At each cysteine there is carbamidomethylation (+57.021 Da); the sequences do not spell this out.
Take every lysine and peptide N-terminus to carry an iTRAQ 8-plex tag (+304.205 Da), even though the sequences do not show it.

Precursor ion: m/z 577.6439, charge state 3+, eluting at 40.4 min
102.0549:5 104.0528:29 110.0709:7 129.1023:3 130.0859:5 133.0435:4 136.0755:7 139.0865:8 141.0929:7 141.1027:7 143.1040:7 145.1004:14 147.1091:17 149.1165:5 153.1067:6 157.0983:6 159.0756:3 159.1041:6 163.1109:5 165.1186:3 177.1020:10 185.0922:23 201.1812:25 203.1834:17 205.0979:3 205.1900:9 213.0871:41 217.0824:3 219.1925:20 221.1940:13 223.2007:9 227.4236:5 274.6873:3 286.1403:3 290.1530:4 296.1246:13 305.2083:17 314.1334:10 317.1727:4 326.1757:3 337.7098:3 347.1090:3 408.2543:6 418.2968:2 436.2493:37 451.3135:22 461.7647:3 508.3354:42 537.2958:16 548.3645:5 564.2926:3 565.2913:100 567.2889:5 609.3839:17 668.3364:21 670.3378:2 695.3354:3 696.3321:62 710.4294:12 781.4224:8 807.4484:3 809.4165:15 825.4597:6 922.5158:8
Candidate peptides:
1. MEMLPDTTGK | 99%
Mass error: -6.1 ppm
Backbone bonds with an ion: 9 of 9
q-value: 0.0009
Protein match: Synaptopodin-2 (SYNPO2, A0A452FLZ7)
Precursor neutral mass: 1729.910 Da
Annotation: 102.0549: imm(E), 104.0528: imm(M), 159.0756: int. TG, 185.0922: int. PD-CO, 213.0871: int. PD, 217.0824: int. DT, 296.1246: int. PDT-H2O, 305.2083: tag ion, 314.1334: int. PDT, 408.2543: a1, 436.2493: b1, 451.3135: y1, 461.7647: y6^2, 508.3354: y2, 537.2958: a2, 565.2913: b2, 609.3839: y3, 668.3364: a3, 696.3321: b3, 710.4294: y4, 781.4224: a4, 807.4484: y5-H2O, 809.4165: b4, 825.4597: y5, 922.5158: y6

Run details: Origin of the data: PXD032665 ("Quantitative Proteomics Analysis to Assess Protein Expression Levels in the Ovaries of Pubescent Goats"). The biological source of the sample is Capra hircus. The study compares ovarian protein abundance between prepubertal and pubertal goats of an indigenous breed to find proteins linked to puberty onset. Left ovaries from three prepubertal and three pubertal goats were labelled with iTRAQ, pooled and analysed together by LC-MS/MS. Cleavage enzyme: trypsin. These spectra were measured on Q Exactive HF.